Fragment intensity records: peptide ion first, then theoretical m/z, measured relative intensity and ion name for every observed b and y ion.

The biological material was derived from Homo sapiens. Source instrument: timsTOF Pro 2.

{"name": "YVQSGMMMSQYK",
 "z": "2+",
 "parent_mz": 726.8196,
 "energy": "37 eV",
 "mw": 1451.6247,
 "mz_array": [263.1390, 391.1976, 438.2347, 525.2667, 656.3073, 666.2916, 787.3477, 797.3320, 918.3882, 975.4097, 1062.4417, 1190.5002],
 "intensity_array": [100, 84, 72, 66, 81, 48, 67, 73, 46, 52, 63, 83],
 "ion": ["b2", "b3", "y3", "y4", "y5", "b6", "y6", "b7", "y7", "y8", "y9", "y10"]}

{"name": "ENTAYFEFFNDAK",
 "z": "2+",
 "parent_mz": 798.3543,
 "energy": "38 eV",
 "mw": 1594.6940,
 "mz_array": [244.0928, 345.1405, 416.1776, 447.2198, 579.2409, 594.2882, 726.3093, 741.3566, 870.3992, 1017.4677, 1180.5310, 1251.5681],
 "intensity_array": [100, 80, 56, 58, 55, 40, 48, 70, 37, 24, 30, 30],
 "ion": ["b2", "b3", "b4", "y4", "b5", "y5", "b6", "y6", "y7", "y8", "y9", "y10"]}

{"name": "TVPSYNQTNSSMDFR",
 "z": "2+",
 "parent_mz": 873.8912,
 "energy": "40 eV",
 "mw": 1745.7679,
 "mz_array": [322.1874, 568.2548, 662.3144, 742.3188, 790.3730, 856.3618, 957.4095, 1005.4636, 1085.4680, 1199.5110, 1362.5743],
 "intensity_array": [100, 60, 59, 92, 37, 83, 72, 67, 37, 63, 94],
 "ion": ["y2", "y4", "b6", "y6", "b7", "y7", "y8", "b9", "y9", "y10", "y11"]}

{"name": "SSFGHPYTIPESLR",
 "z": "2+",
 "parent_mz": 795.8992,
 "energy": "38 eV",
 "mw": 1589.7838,
 "mz_array": [375.2350, 516.2201, 601.3304, 613.2729, 776.3362, 815.4622, 877.3839, 978.5255, 990.4680, 1075.5782, 1269.6586],
 "intensity_array": [29, 63, 48, 82, 100, 44, 41, 91, 58, 85, 86],
 "ion": ["y3", "b5", "y5", "b6", "b7", "y7", "b8", "y8", "b9", "y9", "y11"]}

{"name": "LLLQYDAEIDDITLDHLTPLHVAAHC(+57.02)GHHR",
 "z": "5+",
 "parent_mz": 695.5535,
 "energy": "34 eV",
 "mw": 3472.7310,
 "mz_array": [227.1754, 468.3181, 506.2582, 522.7488, 591.2783, 631.3813, 647.8204, 666.2889, 696.3467, 746.4083, 746.8705, 803.3478, 803.4126, 817.4454, 874.3849, 929.4555, 945.4221, 946.4880, 1181.5493, 1208.0903, 1391.6862],
 "intensity_array": [100, 59, 100, 55, 97, 48, 35, 54, 86, 53, 72, 33, 69, 48, 76, 72, 54, 66, 37, 52, 46],
 "ion": ["b2", "b4", "y4", "y9++", "y10++", "b5", "y11++", "y5", "y12++", "b6", "y13++", "y6", "y14++", "b7", "y7", "y16++", "y8", "b8", "y10", "y21++", "y12"]}

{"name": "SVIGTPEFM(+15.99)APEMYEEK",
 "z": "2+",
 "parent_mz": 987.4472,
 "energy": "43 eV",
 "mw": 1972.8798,
 "mz_array": [276.1554, 300.1918, 357.2133, 405.1980, 458.2609, 568.2613, 684.3563, 699.3018, 831.4247, 925.3972, 978.4601, 996.4343, 1146.5499],
 "intensity_array": [71, 65, 90, 57, 91, 91, 26, 65, 54, 40, 100, 54, 52],
 "ion": ["y2", "b3", "b4", "y3", "b5", "y4", "b7", "y5", "b8", "y7", "b9", "y8", "b11"]}

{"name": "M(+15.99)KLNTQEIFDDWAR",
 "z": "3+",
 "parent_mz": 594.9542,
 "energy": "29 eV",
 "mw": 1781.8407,
 "mz_array": [302.6598, 389.2217, 432.2354, 487.7524, 503.2646, 547.2623, 561.2866, 604.3123, 662.2892, 732.3709, 809.3577, 861.4135, 922.4418, 1051.4844],
 "intensity_array": [80, 43, 54, 37, 83, 26, 100, 66, 94, 54, 37, 49, 52, 51],
 "ion": ["b5++", "b3", "y3", "b8++", "b4", "y4", "b9++", "b5", "y5", "b6", "y6", "b7", "y7", "y8"]}